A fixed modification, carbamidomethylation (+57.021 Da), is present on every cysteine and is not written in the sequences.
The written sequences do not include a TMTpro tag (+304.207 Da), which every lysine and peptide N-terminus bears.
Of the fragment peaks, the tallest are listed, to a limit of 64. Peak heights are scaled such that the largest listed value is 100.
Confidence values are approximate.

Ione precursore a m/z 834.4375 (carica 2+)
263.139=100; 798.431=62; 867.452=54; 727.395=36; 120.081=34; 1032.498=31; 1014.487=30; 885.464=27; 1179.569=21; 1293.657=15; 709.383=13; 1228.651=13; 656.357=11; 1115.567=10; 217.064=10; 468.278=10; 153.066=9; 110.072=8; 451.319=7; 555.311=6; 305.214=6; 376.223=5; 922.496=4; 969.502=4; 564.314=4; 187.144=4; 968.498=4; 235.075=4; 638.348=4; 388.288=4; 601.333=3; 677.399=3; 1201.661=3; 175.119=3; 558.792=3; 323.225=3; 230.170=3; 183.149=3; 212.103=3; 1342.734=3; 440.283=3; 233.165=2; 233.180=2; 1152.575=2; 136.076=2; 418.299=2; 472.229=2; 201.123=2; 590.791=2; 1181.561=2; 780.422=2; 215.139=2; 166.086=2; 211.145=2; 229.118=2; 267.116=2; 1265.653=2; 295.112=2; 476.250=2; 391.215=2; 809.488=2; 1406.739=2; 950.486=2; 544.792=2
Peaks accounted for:
  166.086 y1
  263.139 y2
  376.223 y3
  468.278 b1
  555.311 b2
  656.357 b3
  727.395 b4
  798.431 b5
  885.464 b6
  1032.498 b7
  1179.569 b8
  638.348 b3-H2O
  709.383 b4-H2O
  780.422 b5-H2O
  867.452 b6-H2O
  968.498 b7-CH4SO
  1014.487 b7-H2O
  1115.567 b8-CH4SO
  1228.651 b9-CH4SO
  440.283 a1
  183.149 int LP-CO
  211.145 int LP
  217.064 int SM[+15.9949]-H2O
  235.075 int SM[+15.9949]
  267.116 int M[+15.9949]F-CO
  295.112 int M[+15.9949]F
  120.081 imm F
  136.076 imm Y
  305.214 tag ion
  969.502 b7-CH4SO M+1
Call: YSTAASM[+15.9949]FLLPF (0.99)
Monoisotopic mass: 1666.8601 Da | Intensity explained: 81% | Bonds covered: 11 of 11 | Protein: Transmembrane protein 126A (TMEM126A, A0A9F2QYL2) | Taxon: Python bivittatus | Measured neutral mass: 1666.860 Da | Termini: one end was not made by the enzyme | Residues whose order the peaks leave open: none

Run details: Sample origin: Python bivittatus. Sample conditions: material: heart ventricle tissue; mixed: pooled feeding timepoints (TMT multiplex). Digest: trypsin. Spectra from Q Exactive HF-X. These are deconvoluted peaks, so an ion of higher charge, the precursor included, can appear at its 1+ m/z.